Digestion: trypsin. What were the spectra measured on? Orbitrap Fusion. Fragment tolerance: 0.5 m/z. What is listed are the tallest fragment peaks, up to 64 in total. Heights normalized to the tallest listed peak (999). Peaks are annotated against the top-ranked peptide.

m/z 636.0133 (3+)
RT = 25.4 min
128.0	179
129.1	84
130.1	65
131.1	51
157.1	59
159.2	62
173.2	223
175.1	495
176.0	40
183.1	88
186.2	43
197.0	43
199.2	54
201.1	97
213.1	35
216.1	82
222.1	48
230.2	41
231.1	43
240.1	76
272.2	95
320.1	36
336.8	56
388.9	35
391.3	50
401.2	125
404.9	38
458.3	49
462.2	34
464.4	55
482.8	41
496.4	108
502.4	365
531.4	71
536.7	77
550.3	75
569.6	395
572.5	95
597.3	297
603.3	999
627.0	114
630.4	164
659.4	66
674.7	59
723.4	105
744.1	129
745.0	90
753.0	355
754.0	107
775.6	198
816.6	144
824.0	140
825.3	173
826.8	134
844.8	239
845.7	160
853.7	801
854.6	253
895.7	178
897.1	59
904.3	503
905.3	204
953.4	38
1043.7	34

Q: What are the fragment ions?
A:
m/z 173.2: a2+
m/z 175.1: y1+
m/z 183.1: b2-H2O+
m/z 201.1: b2+
m/z 230.2: a3+
m/z 240.1: b3-H2O+
m/z 272.2: y4++
m/z 336.8: y5++
m/z 502.4: y12+++
m/z 569.6: y15+++
m/z 603.3: y16+++
m/z 627.0: y10-H2O++
m/z 630.4: precursor-H2O+++
m/z 744.1: y12-H2O++
m/z 753.0: y12++
m/z 825.3: y14++
m/z 853.7: y15++
m/z 904.3: y16++

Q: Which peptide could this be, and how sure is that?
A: VTGGSPHAIREEELVRR [0.99]